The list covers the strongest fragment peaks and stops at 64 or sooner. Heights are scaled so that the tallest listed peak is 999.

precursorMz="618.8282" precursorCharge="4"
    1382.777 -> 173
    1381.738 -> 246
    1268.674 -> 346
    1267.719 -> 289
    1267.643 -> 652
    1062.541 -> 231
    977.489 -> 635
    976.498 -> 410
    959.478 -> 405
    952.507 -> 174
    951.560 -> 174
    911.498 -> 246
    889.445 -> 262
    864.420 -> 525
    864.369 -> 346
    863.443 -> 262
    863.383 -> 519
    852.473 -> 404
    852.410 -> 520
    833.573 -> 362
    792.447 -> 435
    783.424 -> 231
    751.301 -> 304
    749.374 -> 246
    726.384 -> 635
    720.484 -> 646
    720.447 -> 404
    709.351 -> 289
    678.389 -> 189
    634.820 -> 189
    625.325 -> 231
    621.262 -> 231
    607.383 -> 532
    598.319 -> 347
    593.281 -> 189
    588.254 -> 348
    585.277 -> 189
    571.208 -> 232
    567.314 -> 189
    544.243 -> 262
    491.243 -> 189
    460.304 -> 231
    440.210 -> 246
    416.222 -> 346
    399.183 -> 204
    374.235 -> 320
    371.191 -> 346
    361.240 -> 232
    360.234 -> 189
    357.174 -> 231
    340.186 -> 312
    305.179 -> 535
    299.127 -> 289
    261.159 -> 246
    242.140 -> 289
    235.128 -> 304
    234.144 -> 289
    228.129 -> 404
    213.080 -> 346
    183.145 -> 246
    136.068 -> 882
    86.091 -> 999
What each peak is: y3 +LTK = 361.240 | y4 +V = 460.304 | y5 +F = 607.383 | b3 +LEQ = 371.191 | b5 +LN = 598.319 | b6 +Q = 726.384 | b7 +Y = 889.445 | y13-H2O^2 = 783.424 | b6-NH3 = 709.351
First choice: LEQLNQYPDFNNYLIFVLTK
Posterior probability: 0.90
Mods: none | Backbone bonds with an ion: 7 of 19 | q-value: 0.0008 | Protein match: Transportin-1 (TNPO1, Q92973) | Position in protein: 45-64 | Organism: Homo sapiens | Residues whose order the peaks leave open: L1-Q3, L4-N5, P8-I15, L18-K20

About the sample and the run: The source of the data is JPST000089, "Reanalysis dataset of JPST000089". Species: Homo sapiens. The digest was prepared with trypsin. MS used: TripleTOF 5600.